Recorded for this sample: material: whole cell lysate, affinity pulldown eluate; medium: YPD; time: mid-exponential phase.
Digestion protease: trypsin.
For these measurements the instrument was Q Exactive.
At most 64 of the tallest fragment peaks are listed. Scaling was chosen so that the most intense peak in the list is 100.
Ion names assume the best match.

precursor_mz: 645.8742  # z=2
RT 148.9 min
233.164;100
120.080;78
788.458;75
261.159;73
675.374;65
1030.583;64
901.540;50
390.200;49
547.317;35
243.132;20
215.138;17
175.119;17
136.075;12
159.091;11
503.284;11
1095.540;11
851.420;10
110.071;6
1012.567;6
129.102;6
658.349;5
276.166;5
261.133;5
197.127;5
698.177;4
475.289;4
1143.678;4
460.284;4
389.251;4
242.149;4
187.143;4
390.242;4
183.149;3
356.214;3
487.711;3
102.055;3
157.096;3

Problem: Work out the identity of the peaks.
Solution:
102.055 → immonium E
120.080 → immonium F
175.119 → y1
187.143 → internal-LT-CO
197.127 → internal-LT-H2O
215.138 → internal-LT
233.164 → a2
242.149 → internal-LQ
243.132 → internal-LE
261.159 → b2
276.166 → y2
356.214 → internal-LEI
389.251 → y3
390.200 → b3
460.284 → y4
475.289 → a4
503.284 → b4
547.317 → y5
658.349 → y6-NH3
675.374 → y6
788.458 → y7
901.540 → y8
1012.567 → y9-H2O
1030.583 → y9
1143.678 → y10

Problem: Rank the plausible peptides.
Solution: FLEILQSALTR 99%

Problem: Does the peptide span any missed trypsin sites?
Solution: No missed sites.

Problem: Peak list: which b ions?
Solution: b2, b3 and b4.